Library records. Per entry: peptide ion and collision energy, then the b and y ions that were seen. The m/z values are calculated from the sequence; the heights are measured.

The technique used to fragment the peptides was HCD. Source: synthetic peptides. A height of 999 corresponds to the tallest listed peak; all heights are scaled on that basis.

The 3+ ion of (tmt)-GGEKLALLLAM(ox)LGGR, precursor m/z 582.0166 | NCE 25
mz:232.140 ab:77 (y2)
mz:289.162 ab:154 (y3)
mz:301.179 ab:77 (b4++)
mz:357.721 ab:154 (b5++)
mz:393.240 ab:615 (b6++)
mz:402.246 ab:154 (y4)
mz:423.747 ab:154 (y8++)
mz:449.782 ab:845 (b7++)
mz:480.289 ab:154 (y9++)
mz:506.324 ab:999 (b8++)
mz:549.281 ab:307 (y5)
mz:562.866 ab:461 (b9++)
mz:598.384 ab:154 (b10++)
mz:601.351 ab:230 (b4)
mz:620.318 ab:999 (y6)
mz:671.902 ab:230 (b11++)
mz:714.435 ab:230 (b5)
mz:733.403 ab:922 (y7)
mz:756.955 ab:77 (b13++)
mz:785.472 ab:307 (b6)
mz:846.487 ab:692 (y8)
mz:898.556 ab:230 (b7)
mz:959.571 ab:692 (y9)
mz:1030.608 ab:154 (y10)

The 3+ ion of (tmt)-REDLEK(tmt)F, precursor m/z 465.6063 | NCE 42
mz:166.086 ab:80 (y1)
mz:193.639 ab:110 (b1++)
mz:258.161 ab:100 (b2++)
mz:315.674 ab:999 (b3++)
mz:372.216 ab:40 (b4++)
mz:386.271 ab:70 (b1)
mz:436.737 ab:150 (b5++)
mz:515.314 ab:40 (b2)
mz:523.344 ab:290 (y2)
mz:630.341 ab:150 (b3)
mz:652.387 ab:130 (y3)
mz:743.425 ab:30 (b4)
mz:765.471 ab:100 (y4)
mz:872.468 ab:100 (b5)

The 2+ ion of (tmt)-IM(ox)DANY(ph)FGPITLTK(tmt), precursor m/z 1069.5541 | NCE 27
mz:343.254 ab:400 (b1)
mz:376.276 ab:549 (y1)
mz:477.323 ab:500 (y2)
mz:490.290 ab:160 (b2)
mz:590.407 ab:240 (y3)
mz:605.317 ab:999 (b3)
mz:676.354 ab:190 (b4)
mz:691.455 ab:430 (y4)
mz:790.397 ab:160 (b5)
mz:901.592 ab:230 (y6)
mz:958.613 ab:340 (y7)
mz:1033.426 ab:170 (b6)
mz:1105.682 ab:220 (y8)
mz:1180.495 ab:220 (b7)
mz:1237.516 ab:130 (b8)
mz:1348.712 ab:70 (y9)
mz:1447.653 ab:150 (b10)
mz:1462.754 ab:100 (y10)
mz:1533.792 ab:509 (y11)
mz:1648.818 ab:60 (y12)
mz:1661.785 ab:50 (b12)
mz:1762.832 ab:40 (b13)
mz:1795.854 ab:60 (y13)

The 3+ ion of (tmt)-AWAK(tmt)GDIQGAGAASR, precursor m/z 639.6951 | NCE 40
mz:175.119 ab:410 (y1)
mz:262.151 ab:60 (y2)
mz:301.207 ab:390 (b1)
mz:333.188 ab:40 (y3)
mz:404.225 ab:40 (y4)
mz:458.294 ab:80 (b4++)
mz:461.247 ab:90 (y5)
mz:486.805 ab:30 (b5++)
mz:487.287 ab:210 (b2)
mz:532.284 ab:60 (y6)
mz:544.319 ab:999 (b6++)
mz:558.324 ab:130 (b3)
mz:589.305 ab:240 (y7)
mz:600.861 ab:150 (b7++)
mz:664.890 ab:160 (b8++)
mz:680.381 ab:80 (y12++)
mz:693.401 ab:210 (b9++)
mz:715.899 ab:130 (y13++)
mz:717.364 ab:150 (y8)
mz:728.919 ab:100 (b10++)
mz:757.430 ab:300 (b11++)
mz:792.949 ab:90 (b12++)
mz:808.939 ab:190 (y14++)
mz:828.467 ab:40 (b13++)
mz:830.448 ab:679 (y9)
mz:871.983 ab:110 (b14++)
mz:945.475 ab:60 (y10)
mz:1002.496 ab:220 (y11)
mz:1087.630 ab:40 (b6)
mz:1359.754 ab:30 (y12)
mz:1430.791 ab:20 (y13)

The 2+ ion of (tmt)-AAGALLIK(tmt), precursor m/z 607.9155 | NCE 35
mz:301.207 ab:619 (b1)
mz:372.244 ab:420 (b2)
mz:376.276 ab:999 (y1)
mz:429.266 ab:190 (b3)
mz:489.360 ab:709 (y2)
mz:500.303 ab:450 (b4)
mz:602.444 ab:619 (y3)
mz:613.387 ab:769 (b5)
mz:715.528 ab:280 (y4)
mz:726.471 ab:819 (b6)
mz:839.555 ab:519 (b7)
mz:843.586 ab:400 (y6)
mz:914.624 ab:480 (y7)